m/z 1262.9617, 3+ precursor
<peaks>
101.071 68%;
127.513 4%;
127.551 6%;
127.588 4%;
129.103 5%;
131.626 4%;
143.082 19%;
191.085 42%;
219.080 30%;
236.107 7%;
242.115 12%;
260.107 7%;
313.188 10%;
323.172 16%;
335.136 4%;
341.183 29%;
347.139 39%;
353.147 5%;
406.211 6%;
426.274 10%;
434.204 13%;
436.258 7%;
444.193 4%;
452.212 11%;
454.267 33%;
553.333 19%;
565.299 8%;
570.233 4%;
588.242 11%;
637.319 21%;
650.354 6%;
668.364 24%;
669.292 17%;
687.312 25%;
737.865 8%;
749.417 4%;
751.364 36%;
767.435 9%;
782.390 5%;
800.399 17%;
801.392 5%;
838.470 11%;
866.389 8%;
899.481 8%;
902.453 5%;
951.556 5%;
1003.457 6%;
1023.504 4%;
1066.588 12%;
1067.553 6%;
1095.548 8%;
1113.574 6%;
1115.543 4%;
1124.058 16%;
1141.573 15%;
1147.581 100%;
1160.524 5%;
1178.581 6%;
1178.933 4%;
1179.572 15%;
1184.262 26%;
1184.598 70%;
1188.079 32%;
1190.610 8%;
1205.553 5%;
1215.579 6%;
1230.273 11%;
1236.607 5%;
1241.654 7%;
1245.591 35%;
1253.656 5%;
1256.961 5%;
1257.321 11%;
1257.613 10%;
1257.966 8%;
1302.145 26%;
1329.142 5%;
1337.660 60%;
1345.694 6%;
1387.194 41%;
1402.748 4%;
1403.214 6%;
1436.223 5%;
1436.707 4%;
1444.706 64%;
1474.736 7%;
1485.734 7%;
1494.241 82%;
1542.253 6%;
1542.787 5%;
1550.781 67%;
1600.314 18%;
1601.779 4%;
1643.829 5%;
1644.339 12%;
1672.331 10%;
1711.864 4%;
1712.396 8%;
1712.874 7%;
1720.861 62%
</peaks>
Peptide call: SMQPGSVIVDVAIDQGGSIETIDRITTHDNPTYEK
Probability: 0.99
PTMs: none
Precursor error: +5.7 ppm
Protein match: Alanine dehydrogenase (ald, Q6LX40)
Taxon: Methanococcus maripaludis
Residues the ladder does not order: S1-M2, G17-S18, I19-E20, T21-D23, R24-I25, P31-K35
Interpreted peaks:
637.319  y5
751.364  y6
866.389  y7
1003.457  y8
1205.553  y10
1474.736  y12
737.865  y12²⁺
902.453  y15²⁺
1023.504  y17²⁺
1095.548  y19²⁺
1124.058  y20²⁺
1188.079  y21²⁺
1245.591  y22²⁺
1302.145  y23²⁺
1337.660  y24²⁺
1387.194  y25²⁺
1444.706  y26²⁺
1494.241  y27²⁺
1550.781  y28²⁺
1600.314  y29²⁺
1643.829  y30²⁺
1672.331  y31²⁺
1720.861  y32²⁺
1147.581  y32³⁺
219.080  b2
347.139  b3
444.193  b4
588.242  b6
687.312  b7
800.399  b8
899.481  b9
1113.574  b11
1184.598  b12
129.103  y1-H2O
1115.543  y20-NH3²⁺
1179.572  y21-NH3²⁺
1236.607  y22-H2O²⁺
1329.142  y24-NH3²⁺
1485.734  y27-NH3²⁺
1542.253  y28-NH3²⁺
1711.864  y32-H2O²⁺
570.233  b6-H2O
669.292  b7-H2O
782.390  b8-H2O
191.085  a2
1256.961  parent-H2O³⁺
242.115  int. PGS
260.107  int. MQ
341.183  int. PGSV
454.267  int. PGSVI
553.333  int. PGSVIV
101.071  Imm-Q
1644.339  y30²⁺ iso1

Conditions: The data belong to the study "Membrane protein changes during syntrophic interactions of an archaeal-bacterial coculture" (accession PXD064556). Species listed for the study: Nitratidesulfovibrio vulgaris str. Hildenborough and Methanococcus maripaludis S2. Recorded for this sample: treatment: monoculture; material: whole cells; medium: CCMA medium, anaerobic, 37 °C; time: stationary phase. Proteins were cut into peptides with trypsin. Spectra from Orbitrap Exploris 480, fragmentation method HCD.